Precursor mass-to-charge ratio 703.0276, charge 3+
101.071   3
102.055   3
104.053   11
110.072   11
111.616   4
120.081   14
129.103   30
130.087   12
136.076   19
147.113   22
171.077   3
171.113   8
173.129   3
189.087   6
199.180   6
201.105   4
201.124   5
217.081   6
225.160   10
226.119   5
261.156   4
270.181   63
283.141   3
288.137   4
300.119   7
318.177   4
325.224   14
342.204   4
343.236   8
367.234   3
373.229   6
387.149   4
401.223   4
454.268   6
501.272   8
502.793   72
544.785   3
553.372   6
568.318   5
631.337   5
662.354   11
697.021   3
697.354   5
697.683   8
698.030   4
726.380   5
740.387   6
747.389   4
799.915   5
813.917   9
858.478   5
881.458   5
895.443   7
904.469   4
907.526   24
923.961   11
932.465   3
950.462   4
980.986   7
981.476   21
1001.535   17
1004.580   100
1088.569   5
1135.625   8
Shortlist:
1. SEFRQNLGRMFIFYGNK | 99%
PTMs: none
Chemical formula: C96H143N27O25S
Monoisotopic mass: 2106.0469 Da
Matched intensity: 29%
Source protein: AP-2 complex subunit alpha-2 (Ap2a2, P17427)
Residues: 728-744
Species: Mus musculus
Order not fixed by the main ion series: S1-E2, F3-G8, M10-I12
Peak identities: 147.113 y1; 261.156 y2; 318.177 y3; 217.081 b2; 932.465 b8; 1088.569 b9; 544.785 b9^2; 740.387 b12^2; 813.917 b13^2; 895.443 b14^2; 923.961 b15^2; 980.986 b16^2; 129.103 y1-H2O; 130.087 y1-NH3; 189.087 a2; 904.469 a8; 697.021 precursor-H2O^3; 697.354 precursor-NH3^3; 101.071 imm(Q); 102.055 imm(E); 104.053 imm(M); 120.081 imm(F); 136.076 imm(Y); 697.683 precursor-NH3^3 iso1
Looks chimeric with: LGVMPPEQPLPVK, charge 2, m/z 702.90; its peaks: 171.113 b2; 270.181 b3; 343.236 y3; 401.223 b4; 553.372 y5; 907.526 y8; 1004.580 y9; 1135.625 y10

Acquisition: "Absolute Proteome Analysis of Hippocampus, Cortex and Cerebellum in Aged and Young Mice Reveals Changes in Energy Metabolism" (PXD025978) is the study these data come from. Sample from Mus musculus. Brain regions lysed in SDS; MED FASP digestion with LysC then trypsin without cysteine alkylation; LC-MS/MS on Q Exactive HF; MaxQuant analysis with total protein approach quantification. The sample: strain: C57BL/10J; extract: SDS lysate, MED FASP LysC and trypsin digest. The proteins were cleaved with trypsin. These are HCD spectra acquired on Q Exactive HF.